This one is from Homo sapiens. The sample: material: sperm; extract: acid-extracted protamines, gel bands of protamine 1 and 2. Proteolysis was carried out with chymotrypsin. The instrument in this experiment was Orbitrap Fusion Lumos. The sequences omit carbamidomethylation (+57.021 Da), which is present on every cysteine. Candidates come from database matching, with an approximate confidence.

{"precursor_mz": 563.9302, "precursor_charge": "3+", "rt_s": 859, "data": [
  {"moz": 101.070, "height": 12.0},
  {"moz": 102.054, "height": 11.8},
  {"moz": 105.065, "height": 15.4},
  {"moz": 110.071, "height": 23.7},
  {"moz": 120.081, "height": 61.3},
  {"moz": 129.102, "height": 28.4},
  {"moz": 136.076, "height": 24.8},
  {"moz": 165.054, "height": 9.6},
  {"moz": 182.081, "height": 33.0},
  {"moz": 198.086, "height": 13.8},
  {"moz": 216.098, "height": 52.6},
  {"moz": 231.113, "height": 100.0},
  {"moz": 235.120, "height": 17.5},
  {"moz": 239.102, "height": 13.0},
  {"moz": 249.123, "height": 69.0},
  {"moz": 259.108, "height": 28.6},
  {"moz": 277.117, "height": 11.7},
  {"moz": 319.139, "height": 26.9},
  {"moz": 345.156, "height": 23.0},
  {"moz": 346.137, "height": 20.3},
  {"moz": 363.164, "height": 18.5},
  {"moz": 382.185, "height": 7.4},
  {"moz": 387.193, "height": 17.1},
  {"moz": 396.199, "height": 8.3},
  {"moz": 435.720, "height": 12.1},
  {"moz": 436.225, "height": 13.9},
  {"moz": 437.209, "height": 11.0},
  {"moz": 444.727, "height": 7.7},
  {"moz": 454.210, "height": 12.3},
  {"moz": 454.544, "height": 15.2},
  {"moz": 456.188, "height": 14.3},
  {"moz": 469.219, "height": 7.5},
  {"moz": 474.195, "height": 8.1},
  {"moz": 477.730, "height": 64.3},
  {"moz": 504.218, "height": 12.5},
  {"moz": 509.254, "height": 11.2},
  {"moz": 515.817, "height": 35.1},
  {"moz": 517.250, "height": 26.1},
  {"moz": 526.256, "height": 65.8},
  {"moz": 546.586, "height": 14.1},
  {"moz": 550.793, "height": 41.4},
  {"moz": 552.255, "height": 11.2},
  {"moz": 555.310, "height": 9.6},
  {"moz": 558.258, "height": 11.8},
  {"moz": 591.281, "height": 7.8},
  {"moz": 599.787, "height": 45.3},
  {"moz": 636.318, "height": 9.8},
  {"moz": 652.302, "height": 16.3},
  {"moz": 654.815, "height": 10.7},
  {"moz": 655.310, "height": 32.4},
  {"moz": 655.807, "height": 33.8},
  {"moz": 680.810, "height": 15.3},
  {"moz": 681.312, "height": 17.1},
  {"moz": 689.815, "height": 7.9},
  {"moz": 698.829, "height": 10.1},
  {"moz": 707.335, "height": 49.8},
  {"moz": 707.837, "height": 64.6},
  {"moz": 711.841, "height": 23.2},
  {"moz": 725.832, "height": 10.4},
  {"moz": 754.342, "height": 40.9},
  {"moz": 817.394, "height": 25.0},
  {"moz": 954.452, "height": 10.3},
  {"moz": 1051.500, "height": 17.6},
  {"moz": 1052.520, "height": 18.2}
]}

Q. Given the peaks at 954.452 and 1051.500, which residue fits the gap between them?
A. The interval measures 97.048 and matches proline (P), residue mass 97.053.

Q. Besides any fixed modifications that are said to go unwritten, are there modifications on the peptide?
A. No, none to report.

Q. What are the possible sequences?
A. EFSQFPHGQKGQHY
Match confidence: 99%

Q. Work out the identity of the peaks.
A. imm(Q) = 101.070 | a1 = 102.054 | imm(H) = 110.071 | imm(F) = 120.081 | imm(Y) = 136.076 | y1 = 182.081 | int(SQ-H2O) = 198.086 | int(SQ) = 216.098 | int(PH) = 235.120 | a2 = 249.123 | b2-H2O = 259.108 | b2 = 277.117 | y2 = 319.139 | int(FSQ-H2O) = 345.156 | b3-H2O = 346.137 | int(FSQ) = 363.164 | int(FPH) = 382.185 | y8-NH3(2+) = 469.219 | b4-H2O = 474.195 | y8(2+) = 477.730 | y4 = 504.218 | y9(2+) = 526.256 | prec-NH3(3+) = 558.258 | y10-NH3(2+) = 591.281 | y10(2+) = 599.787 | y11-NH3(2+) = 655.310 | y11-NH3(2+) isotope = 655.807 | y12(2+) = 707.335 | y12(2+) isotope = 707.837 | y7 = 817.394 | y8 = 954.452 | y9 = 1051.500

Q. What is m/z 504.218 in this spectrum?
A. The peak at m/z 504.218 is assigned to y4, which represents the last 4 residues (GQHY), charge 1+.

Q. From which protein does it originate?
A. Semenogelin-1 (SEMG1, P04279), residues 35 to 48.